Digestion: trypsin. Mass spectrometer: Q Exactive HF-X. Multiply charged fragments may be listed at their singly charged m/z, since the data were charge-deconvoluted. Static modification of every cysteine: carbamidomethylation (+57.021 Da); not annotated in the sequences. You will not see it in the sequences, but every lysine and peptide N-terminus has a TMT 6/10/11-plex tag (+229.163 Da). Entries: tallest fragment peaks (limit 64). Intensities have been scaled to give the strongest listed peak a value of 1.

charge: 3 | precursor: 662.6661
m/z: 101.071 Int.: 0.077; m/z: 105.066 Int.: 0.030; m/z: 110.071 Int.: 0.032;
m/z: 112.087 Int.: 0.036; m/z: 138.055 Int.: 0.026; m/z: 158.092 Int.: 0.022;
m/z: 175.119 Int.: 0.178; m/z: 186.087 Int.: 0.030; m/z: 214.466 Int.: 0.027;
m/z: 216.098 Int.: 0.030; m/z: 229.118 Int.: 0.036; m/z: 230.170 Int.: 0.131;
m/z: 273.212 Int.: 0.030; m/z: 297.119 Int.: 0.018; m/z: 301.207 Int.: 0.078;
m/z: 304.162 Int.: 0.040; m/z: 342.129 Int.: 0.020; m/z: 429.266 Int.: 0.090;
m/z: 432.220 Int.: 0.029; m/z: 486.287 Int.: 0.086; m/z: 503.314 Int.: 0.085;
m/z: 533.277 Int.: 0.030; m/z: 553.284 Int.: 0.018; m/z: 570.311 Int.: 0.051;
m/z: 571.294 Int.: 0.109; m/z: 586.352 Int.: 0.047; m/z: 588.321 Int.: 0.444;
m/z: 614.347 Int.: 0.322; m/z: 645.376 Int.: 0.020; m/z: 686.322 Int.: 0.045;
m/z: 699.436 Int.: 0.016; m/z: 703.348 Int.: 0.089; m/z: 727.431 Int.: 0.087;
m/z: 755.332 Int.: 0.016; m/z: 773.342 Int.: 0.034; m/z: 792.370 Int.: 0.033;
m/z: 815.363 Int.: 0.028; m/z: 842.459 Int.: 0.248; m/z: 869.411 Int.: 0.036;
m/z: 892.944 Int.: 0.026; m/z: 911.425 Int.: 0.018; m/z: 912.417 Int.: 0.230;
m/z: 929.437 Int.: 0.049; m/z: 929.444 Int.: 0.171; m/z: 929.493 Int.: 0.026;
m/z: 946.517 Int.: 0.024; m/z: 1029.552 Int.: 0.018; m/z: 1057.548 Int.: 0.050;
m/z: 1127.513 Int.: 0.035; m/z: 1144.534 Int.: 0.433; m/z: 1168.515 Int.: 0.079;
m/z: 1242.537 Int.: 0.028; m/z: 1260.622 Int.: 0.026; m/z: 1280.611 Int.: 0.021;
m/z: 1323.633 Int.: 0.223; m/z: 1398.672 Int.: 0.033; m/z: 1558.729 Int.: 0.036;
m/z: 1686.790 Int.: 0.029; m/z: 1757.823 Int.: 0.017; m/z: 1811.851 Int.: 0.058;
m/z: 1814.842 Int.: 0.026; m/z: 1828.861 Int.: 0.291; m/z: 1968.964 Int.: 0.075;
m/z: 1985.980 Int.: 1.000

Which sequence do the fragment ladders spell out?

The precursor's neutral mass is 1984.976 Da, given m/z 662.6661 and charge 3+.

Series: y; read from: C-terminus; start: water plus a proton (19.018):
y1 175.119: +156.101 = R
y2 304.162: +129.043 = E
y4 588.321: +284.159 = tentatively Q + R, order unknown
y5 703.348: +115.027 = D
y7 929.444: +226.096 = tentatively E + P, order unknown
y9 1144.534: +215.090 = tentatively N + T, or Q + S, order unknown
Interval from the last y ion to the full peptide (MH+): 841.45 = a gap that this step does not resolve

Here is the b series, read from the N-terminus and starting from a proton (1.007):
b1 301.207: +300.200 = A with the terminal +229.16
b2 429.266: +128.059 = Q
b3 486.287: +57.021 = G
b4 614.347: +128.060 = Q
b5 727.431: +113.084 = L/I
b6 842.459: +115.028 = D
b7 929.493: +87.034 = S
b8 1057.548: +128.055 = Q
b? 1398.672: +341.124 = a gap that this step does not resolve

Putting the steps together: AQGQLDSQ[226.096]D[284.159]ER. This is not a full sequence. I and L are not distinguished.

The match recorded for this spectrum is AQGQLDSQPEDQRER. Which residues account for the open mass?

226.096 Da is PE, whose residues add up to 226.095.
284.159 Da is QR, whose residues add up to 284.160.
Its calculated mass is 1984.977 Da, and the precursor gives 1984.976.

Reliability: almost certain
Peak labels:
y1: 175.119
y2: 304.162
y4: 588.321
y5: 703.348
y7: 929.444
y9: 1144.534
b1: 301.207
b2: 429.266
b3: 486.287
b4: 614.347
b5: 727.431
b6: 842.459
b7: 929.493
b8: 1057.548
b11: 1398.672
y1-NH3: 158.092
y4-H2O: 570.311
y4-NH3: 571.294
y5-NH3: 686.322
y6-NH3: 815.363
y7-H2O: 911.425
y7-NH3: 912.417
y9-NH3: 1127.513
y10-NH3: 1242.537
a1: 273.212
a4: 586.352
a5: 699.436
a8: 1029.552
parent: 1985.980
int QG: 186.087
int SQ: 216.098
int LD: 229.118
int PED: 342.129
int PEDQRE: 755.332
imm. Q: 101.071
imm. R-NH3: 112.087
whole tag: 230.170